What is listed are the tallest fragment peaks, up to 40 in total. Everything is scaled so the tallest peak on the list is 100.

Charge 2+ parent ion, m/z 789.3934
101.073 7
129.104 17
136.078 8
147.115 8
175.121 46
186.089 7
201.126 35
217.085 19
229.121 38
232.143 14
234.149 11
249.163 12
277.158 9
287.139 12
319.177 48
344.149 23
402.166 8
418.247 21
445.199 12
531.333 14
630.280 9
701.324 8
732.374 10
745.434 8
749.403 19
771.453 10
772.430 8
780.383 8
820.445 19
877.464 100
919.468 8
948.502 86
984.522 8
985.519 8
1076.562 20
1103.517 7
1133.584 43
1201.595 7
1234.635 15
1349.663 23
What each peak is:
ion	m/z
y1 +R	175.121
y2 +G	232.143
y3 +S	319.177
y4 +V	418.247
y5 +L	531.333
y6 +W(+31.99)	749.403
y7 +A	820.445
y8 +G	877.464
y9 +A	948.502
y10 +Q	1076.562
y11 +G	1133.584
y12 +T	1234.635
y13 +D	1349.663
b2 +VE	229.121
b3 +D	344.149
b4 +T	445.199
b6 +GQ	630.280
b7 +A	701.324
y6-NH3	732.374
a2	201.126
precursor-H2O 2+	780.383
int. GQ	186.089
int. DT	217.085
int. TGQ	287.139
int. DTGQ	402.166
Q immonium	101.073
Call: VEDTGQAGAW(+31.99)LVSGR
Probability: 90%
Molecular formula: C66H104N20O25 | Intensity explained: 84% | Precursor neutral mass: 1576.772 Da | Residues whose order the peaks leave open: V1-E2

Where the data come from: Recorded for this sample: material: bacterial cells; medium: meat simulation medium; time: exponential growth phase. Proteins were cut into peptides with trypsin. Which instrument and fragmentation? Q Exactive HF-X and HCD.